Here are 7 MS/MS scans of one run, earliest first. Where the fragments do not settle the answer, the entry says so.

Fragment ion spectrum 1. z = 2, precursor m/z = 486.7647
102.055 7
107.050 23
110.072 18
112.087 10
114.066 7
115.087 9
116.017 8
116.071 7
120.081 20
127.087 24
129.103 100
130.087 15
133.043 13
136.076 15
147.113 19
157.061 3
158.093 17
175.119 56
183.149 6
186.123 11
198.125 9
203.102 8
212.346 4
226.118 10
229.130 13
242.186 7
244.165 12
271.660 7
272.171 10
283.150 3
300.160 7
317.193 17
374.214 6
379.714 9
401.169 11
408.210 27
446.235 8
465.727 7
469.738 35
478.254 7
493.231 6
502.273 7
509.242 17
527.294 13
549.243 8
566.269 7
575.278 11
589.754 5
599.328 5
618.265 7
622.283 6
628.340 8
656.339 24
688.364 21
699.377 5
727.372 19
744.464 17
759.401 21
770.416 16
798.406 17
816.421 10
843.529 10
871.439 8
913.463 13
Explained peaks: y1 (175.119), y3 (317.193), y4 (446.235), y5 (575.278), y6 (688.364), y7 (759.401), b4 (527.294), b5 (656.339), b6 (727.372), b7 (798.406), y1-NH3 (158.093), y2-NH3 (229.130), a5 (628.340), a6 (699.377), a7 (770.416), parent-NH3 2+ (478.254), int(EEAA) (401.169), immonium E (102.055), immonium R-NH3 (112.087)
Best hit: (+57.02)-RAIEEAAR
Conf.: 0.70

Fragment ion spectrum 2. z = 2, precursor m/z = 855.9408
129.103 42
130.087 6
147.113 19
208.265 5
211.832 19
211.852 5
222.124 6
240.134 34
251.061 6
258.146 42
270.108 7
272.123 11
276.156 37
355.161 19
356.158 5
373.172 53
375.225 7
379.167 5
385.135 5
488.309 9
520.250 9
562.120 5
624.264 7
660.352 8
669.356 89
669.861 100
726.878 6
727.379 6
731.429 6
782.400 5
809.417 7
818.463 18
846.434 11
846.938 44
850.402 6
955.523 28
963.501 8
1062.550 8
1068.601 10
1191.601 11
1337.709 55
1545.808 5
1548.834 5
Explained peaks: y1 (147.113), y2 (276.156), y3 (375.225), y4 (488.309), y6 (731.429), y7 (818.463), y8 (955.523), y9 (1068.601), y12 (1337.709), y12 2+ (669.356), y13 2+ (726.878), b2 (258.146), b3 (373.172), b14 2+ (782.400), y1-H2O (129.103), y1-NH3 (130.087), y12-H2O 2+ (660.352), b2-H2O (240.134), b3-H2O (355.161), b6-H2O (624.264), parent-H2O 2+ (846.434), parent-NH3 2+ (846.938), int(DPG) (270.108), int(DPGD) (385.135), int(PGDIH) (520.250), y12 2+ isotope (669.861), y13 2+ isotope (727.379)
Best hit: EKDPGDIHSKDLVEK picked at isotope +1
Conf.: 0.99

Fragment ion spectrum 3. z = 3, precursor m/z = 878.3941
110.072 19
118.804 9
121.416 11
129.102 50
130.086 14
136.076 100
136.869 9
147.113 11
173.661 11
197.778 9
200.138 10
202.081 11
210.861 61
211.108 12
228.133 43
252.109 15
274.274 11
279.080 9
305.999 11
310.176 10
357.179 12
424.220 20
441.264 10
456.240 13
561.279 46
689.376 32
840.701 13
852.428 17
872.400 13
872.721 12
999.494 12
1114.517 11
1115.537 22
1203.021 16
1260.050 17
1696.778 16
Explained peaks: y1 (147.113), y2 (310.176), y3 (424.220), y4 (561.279), y5 (689.376), y6 (852.428), y7 (999.494), y8 (1114.517), b2 (228.133), y1-H2O (129.102), y1-NH3 (130.086), b2-NH3 (211.108), a2 (200.138), int(NS) (202.081), int(HN) (252.109), immonium H (110.072), immonium Y (136.076)
Best hit: INSSYNKEDSSYEDFYKHNYK picked at isotope +2
Conf.: 0.50
Runners-up: INSSYDKEDSSYEDFYKHNYK picked at isotope +1, probability 0.30; INSSYN(+0.98)KEDSSYEDFYKHNYK picked at isotope +1, probability 0.10

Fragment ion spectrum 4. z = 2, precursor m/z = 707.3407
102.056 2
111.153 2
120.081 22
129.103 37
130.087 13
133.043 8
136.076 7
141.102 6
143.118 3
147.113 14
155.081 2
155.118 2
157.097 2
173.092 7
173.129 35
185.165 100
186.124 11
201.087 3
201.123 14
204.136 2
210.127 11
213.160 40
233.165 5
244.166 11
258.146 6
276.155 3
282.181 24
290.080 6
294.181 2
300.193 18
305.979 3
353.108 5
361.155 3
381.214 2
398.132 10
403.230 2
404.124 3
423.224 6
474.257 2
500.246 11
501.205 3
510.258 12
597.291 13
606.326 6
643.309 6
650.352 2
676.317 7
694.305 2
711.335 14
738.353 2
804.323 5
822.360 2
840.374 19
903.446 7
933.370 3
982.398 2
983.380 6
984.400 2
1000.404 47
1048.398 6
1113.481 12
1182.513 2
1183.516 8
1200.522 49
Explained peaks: y1 (147.113), y2 (276.155), y3 (423.224), y4 (510.258), y5 (597.291), y6 (711.335), y7 (840.374), y8 (1000.404), y9 (1113.481), y10 (1200.522), b2 (213.160), b3 (300.193), y1-H2O (129.103), y1-NH3 (130.087), y2-H2O (258.146), y6-NH3 (694.305), y7-H2O (822.360), y8-H2O (982.398), y8-NH3 (983.380), y10-H2O (1182.513), b3-H2O (282.181), a2 (185.165), int(IS-CO) (173.129), int(IS) (201.123), int(C(+57.02)E) (290.080), int(SIC(+57.02)) (361.155), int(C(+57.02)EN) (404.124), immonium E (102.056), immonium F (120.081), immonium C(cam) (133.043), y10-H2O isotope (1183.516)
Best hit: VISIC(+57.02)ENSSFEK picked at isotope +1
Conf.: 0.99

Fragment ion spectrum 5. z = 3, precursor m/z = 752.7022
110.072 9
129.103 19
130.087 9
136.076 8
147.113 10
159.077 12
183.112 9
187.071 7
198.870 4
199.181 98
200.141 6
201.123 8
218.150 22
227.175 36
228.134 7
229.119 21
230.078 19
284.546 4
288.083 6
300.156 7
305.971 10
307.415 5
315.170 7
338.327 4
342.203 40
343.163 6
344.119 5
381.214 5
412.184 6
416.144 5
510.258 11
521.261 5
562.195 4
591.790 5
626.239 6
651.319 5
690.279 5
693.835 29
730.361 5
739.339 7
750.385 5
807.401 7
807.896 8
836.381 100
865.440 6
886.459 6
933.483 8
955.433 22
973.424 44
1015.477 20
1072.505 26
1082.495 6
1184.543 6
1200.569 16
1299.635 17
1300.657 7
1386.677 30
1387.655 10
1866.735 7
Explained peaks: y1 (147.113), y2 (218.150), y3 (381.214), y4 (510.258), y7 (836.381), y9 (1072.505), y10 (1200.569), y11 (1299.635), y12 (1386.677), y12 2+ (693.835), y13 2+ (750.385), y14 2+ (807.401), b2 (227.175), b3 (342.203), y1-H2O (129.103), y1-NH3 (130.087), y2-H2O (200.141), y2-NH3 (201.123), y8-H2O (955.433), y10-H2O 2+ (591.790), a2 (199.181), int(DA-CO) (159.077), int(DA) (187.071), int(NL) (228.134), int(LD) (229.119), int(ND) (230.078), int(LDA) (300.156), int(NLS) (315.170), int(DNL) (343.163), int(NDN) (344.119), int(DAND) (416.144), immonium H (110.072), immonium Y (136.076), y14 2+ isotope (807.896)
Best hit: ILDANDNLSVQVHPNDEYAK picked at isotope +1
Conf.: 0.80
Runners-up: ILDAN(+0.98)DNLSVQVHPNDEYAK, probability 0.10; ILDANDN(+0.98)LSVQVHPNDEYAK, probability 0.05
A deamidated peptide is hard to tell from a heavier isotope of the unmodified one.

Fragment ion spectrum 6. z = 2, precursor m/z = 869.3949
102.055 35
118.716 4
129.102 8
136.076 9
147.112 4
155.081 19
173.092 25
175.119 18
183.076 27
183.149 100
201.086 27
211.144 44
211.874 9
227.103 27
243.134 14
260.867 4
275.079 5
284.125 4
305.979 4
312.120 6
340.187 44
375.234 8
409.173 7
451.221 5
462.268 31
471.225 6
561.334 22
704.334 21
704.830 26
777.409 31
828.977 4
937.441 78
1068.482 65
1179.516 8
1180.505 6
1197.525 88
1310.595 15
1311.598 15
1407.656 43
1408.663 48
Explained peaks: y1 (175.119), y3 (375.234), y4 (462.268), y5 (561.334), y7 (777.409), y8 (937.441), y9 (1068.482), y10 (1197.525), y11 (1310.595), y12 (1407.656), y12 2+ (704.334), b2 (201.086), y10-H2O (1179.516), y10-NH3 (1180.505), b2-H2O (183.076), b3-H2O (312.120), b4-H2O (409.173), a1 (102.055), a2 (173.092), int(PI-CO) (183.149), int(PI) (211.144), int(EP) (227.103), int(IE) (243.134), int(EPI) (340.187), int(PIEM) (471.225), y12 2+ isotope (704.830), y11 isotope (1311.598), y12 isotope (1408.663)
Best hit: EAEPIEMC(+57.02)SEVSSIR picked at isotope +1
Conf.: 0.99

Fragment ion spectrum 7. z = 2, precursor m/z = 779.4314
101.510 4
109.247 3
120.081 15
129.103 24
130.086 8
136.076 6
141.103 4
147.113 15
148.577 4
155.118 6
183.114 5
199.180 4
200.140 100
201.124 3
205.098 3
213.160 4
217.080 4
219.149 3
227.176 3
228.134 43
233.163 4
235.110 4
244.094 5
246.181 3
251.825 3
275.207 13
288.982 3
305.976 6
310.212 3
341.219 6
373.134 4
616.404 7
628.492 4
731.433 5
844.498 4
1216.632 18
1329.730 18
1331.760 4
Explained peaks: y1 (147.113), y2 (275.207), y5 (616.404), y6 (731.433), y10 (1216.632), y11 (1329.730), b2 (228.134), b3 (341.219), y1-H2O (129.103), y1-NH3 (130.086), a2 (200.140), int(IL-CO) (199.180), int(IL) (227.176), int(NE) (244.094), int(NEE) (373.134)
Best hit: NILNEELDLIDKK picked at isotope +1
Conf.: 0.99

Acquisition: Species sampled: Clostridioides difficile 630. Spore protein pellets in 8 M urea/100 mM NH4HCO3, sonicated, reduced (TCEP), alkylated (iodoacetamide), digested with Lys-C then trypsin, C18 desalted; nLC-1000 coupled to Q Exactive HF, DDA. Experimental condition: strain: 630; material: spores; extract: total spore proteins, urea 8 M. Digestion enzyme: trypsin. MS2 spectra: HCD, acquired on Q Exactive HF.